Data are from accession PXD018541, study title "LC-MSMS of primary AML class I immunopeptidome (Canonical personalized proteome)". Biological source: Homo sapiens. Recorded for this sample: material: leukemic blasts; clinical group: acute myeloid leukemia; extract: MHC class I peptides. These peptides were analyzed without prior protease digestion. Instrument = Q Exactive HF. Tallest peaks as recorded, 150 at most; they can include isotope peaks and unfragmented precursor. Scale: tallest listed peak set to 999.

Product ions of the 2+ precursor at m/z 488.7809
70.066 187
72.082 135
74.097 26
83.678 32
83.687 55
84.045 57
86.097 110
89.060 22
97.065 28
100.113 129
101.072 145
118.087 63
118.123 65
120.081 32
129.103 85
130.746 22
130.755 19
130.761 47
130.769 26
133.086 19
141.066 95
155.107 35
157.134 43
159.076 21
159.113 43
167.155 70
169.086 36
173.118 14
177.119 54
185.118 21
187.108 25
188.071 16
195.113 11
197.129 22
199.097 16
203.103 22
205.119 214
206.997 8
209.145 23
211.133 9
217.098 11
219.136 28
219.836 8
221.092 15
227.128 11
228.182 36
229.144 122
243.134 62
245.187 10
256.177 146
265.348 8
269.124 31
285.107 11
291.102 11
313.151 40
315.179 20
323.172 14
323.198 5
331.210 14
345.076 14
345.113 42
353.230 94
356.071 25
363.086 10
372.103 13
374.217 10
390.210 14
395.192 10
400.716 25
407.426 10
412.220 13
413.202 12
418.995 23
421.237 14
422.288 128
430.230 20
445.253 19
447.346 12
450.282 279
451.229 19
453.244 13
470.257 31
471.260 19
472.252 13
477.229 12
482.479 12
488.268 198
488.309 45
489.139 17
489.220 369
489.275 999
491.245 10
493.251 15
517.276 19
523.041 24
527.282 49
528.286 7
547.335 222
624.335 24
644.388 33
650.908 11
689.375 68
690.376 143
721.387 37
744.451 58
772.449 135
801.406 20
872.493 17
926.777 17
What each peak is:
118.087  y1 +V
205.119  y2 +S
430.230  y4 +PQ
527.282  y5 +P
624.335  y6 +P
721.387  y7 +P
256.177  b2 +RV
353.230  b3 +P
450.282  b4 +P
547.335  b5 +P
644.388  b6 +P
772.449  b7 +Q
187.108  y2-H2O
412.220  y4-H2O
413.202  y4-NH3
421.237  b8-H2O(2+)
228.182  a2
422.288  a4
744.451  a7
313.151  int. PQS
323.172  int. PPQ
517.276  int. PPPPQ
70.066  imm. P
72.082  imm. V
84.045  imm. Q-NH3
101.072  imm. Q
528.286  y5 13C
Best candidate: RVPPPPQSV
Probability: 0.99
Lower-ranked matches: none found
PTMs: none
Calculated monoisotopic mass: 975.5502 Da
Mass error: -3.0 ppm
Share of listed intensity explained: 36%
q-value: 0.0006
Taxon: Homo sapiens
Neutral mass: 975.547 Da
Order taken from the database: R1-V2